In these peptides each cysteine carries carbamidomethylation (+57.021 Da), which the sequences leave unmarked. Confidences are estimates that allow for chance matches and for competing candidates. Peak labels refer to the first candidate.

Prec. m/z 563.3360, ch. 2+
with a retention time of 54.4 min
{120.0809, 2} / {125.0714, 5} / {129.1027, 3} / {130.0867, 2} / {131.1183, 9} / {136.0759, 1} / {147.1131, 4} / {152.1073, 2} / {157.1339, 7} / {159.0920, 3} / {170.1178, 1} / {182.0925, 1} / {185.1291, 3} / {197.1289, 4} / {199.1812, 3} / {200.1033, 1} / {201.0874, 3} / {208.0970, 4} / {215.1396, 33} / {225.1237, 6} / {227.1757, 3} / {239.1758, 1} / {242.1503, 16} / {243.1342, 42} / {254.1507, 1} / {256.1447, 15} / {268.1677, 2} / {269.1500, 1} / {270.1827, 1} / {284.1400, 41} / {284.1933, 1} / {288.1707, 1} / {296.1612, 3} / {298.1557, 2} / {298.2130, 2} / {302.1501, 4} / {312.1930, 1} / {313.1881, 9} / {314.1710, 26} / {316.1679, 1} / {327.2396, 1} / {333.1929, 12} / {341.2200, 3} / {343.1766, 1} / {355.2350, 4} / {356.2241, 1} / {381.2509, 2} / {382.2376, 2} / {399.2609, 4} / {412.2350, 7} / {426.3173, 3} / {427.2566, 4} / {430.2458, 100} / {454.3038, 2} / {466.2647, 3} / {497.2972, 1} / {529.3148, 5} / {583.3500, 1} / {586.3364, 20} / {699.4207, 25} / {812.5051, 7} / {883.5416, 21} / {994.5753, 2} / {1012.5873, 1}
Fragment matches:
147.1131 → y1
333.1929 → y2
430.2458 → y3
529.3148 → y4
586.3364 → y5
699.4207 → y6
812.5051 → y7
883.5416 → y8
1012.5873 → y9
243.1342 → b2
314.1710 → b3
427.2566 → b4
129.1027 → y1-H2O
130.0867 → y1-NH3
316.1679 → y2-NH3
412.2350 → y3-H2O
225.1237 → b2-H2O
296.1612 → b3-H2O
215.1396 → a2
399.2609 → a4
157.1339 → int AI-CO
185.1291 → int AI
197.1289 → int VP
199.1812 → int IL-CO
201.0874 → int Q(deam)A
227.1757 → int IL
254.1507 → int GVP
256.1447 → int PW-CO
270.1827 → int LGV
284.1400 → int PW
298.2130 → int AIL
355.2350 → int AILG
159.0920 → Imm-W
Best hit: LQ(deam)AILGVPWK
Confidence in the match: confident
Elemental formula: C55H88N12O13 | Calculated mass: 1124.6594 Da | Error: -1.7 ppm | Protein match: Angiotensinogen (AGT, P01019) | Residues: 149-158 | Observed mass: 1124.657 Da

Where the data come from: The sample comes from Homo sapiens. Proteolytic enzyme: trypsin. Fragmentation type: HCD.